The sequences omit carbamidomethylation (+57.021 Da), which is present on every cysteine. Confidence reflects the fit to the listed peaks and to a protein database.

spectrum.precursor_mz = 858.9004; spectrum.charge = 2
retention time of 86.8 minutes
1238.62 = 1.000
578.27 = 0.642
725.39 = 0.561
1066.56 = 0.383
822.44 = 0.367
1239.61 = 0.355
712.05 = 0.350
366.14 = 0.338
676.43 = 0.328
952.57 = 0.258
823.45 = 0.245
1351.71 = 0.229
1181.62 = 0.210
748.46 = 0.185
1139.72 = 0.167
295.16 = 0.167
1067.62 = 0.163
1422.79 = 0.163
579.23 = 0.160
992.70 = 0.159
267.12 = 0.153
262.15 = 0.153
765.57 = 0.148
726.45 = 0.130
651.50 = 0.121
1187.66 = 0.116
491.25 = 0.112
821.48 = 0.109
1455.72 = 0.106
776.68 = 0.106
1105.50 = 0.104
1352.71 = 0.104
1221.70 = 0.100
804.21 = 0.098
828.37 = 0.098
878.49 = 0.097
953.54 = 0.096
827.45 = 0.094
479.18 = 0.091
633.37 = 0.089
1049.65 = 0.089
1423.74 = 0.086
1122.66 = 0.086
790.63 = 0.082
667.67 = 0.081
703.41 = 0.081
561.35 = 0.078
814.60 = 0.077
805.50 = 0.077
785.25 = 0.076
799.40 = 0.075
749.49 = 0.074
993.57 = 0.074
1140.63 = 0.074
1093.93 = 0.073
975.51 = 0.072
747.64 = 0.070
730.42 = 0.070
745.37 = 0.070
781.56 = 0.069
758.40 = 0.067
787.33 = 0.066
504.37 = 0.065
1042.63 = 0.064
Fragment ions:
262.15 → y2 +SR
491.25 → y4 +ND
578.27 → y5 +S
725.39 → y6 +F
952.57 → y8 +IN
1066.56 → y9 +N
1181.62 → y10 +D
1238.62 → y11 +G
1351.71 → y12 +L
676.43 → y12++
1422.79 → y13 +A
712.05 → y13++
295.16 → b2 +FF
366.14 → b3 +A
479.18 → b4 +L
651.50 → b6 +GD
765.57 → b7 +N
878.49 → b8 +I
992.70 → b9 +N
1139.72 → b10 +F
1455.72 → b13 +SND
561.35 → y5-NH3
821.48 → y7-H2O
822.44 → y7-NH3
776.68 → y14-H2O++
633.37 → b6-H2O
747.64 → b7-H2O
748.46 → b7-NH3
975.51 → b9-NH3
1122.66 → b10-NH3
267.12 → a2
579.23 → y5 iso1
726.45 → y6 iso1
749.49 → b7-NH3 iso1
823.45 → y7-NH3 iso1
953.54 → y8 iso1
993.57 → b9 iso1
1067.62 → y9 iso1
1140.63 → b10 iso1
1239.61 → y11 iso1
1352.71 → y12 iso1
1423.74 → y13 iso1
Rank 1: FFALGDNINFSNDSR
Confidence: 99%
Other candidates: none in contention
Mods: none
Molecular formula: C76H109N21O25
Precursor mass error: -2.4 ppm
Cleavages seen: 11 of 14
Source protein: Signal peptidase I (mhp028, Q602C2)
Species: Mesomycoplasma hyopneumoniae
Precursor neutral mass: 1715.786 Da
Residues the ladder does not order: N12-D13, S14-R15

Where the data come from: Species in the dataset: Mesomycoplasma hyopneumoniae 232 and Mycoplasma feriruminatoris. Digestion was done with trypsin. The peptide ions were fragmented by CID; the mass spectrometer was LTQ Orbitrap Velos. Low-resolution MS/MS; allow 0.5 m/z on fragment masses.